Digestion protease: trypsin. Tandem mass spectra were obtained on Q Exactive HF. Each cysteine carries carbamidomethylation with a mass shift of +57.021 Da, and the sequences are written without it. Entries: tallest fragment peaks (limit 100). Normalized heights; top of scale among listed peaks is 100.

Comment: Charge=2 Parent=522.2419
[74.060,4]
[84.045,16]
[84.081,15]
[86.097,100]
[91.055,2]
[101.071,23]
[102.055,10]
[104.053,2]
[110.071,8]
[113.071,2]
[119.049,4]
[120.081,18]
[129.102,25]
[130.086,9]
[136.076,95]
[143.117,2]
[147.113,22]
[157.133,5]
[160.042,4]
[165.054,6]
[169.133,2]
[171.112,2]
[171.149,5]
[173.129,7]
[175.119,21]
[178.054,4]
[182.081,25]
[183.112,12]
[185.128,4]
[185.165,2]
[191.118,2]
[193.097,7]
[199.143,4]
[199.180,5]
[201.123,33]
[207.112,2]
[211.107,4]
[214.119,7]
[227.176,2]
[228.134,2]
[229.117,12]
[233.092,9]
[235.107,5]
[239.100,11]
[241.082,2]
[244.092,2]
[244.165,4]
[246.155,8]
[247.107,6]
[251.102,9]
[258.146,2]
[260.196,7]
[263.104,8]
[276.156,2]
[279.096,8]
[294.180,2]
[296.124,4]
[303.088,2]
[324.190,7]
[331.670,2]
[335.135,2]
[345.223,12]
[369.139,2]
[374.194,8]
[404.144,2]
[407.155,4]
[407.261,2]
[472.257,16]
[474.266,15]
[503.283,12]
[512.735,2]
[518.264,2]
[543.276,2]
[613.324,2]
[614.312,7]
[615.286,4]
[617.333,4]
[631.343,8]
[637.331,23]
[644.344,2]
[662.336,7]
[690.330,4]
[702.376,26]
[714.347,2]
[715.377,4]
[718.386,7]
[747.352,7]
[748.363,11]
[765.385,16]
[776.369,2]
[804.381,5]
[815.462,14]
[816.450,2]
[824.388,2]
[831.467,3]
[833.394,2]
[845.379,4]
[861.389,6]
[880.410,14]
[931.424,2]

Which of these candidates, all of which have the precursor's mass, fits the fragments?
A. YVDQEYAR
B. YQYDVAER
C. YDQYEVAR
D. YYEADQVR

(C)
In terms of matched b and y ions, the counts are 3 for A, 3 for B, 9 for C and 2 for D.

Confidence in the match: 99%
Identified fragments: y1 = 175.12, y2 = 246.16, y3 = 345.22, y4 = 474.27, y5 = 637.33, y6 = 765.39, y7 = 880.41, b2 = 279.10, b3 = 407.16, y6-NH3 = 748.36, y6-H2O^2 = 374.19, a2 = 251.10, E-H2O immonium = 84.05, Q immonium = 101.07, E immonium = 102.06, Y immonium = 136.08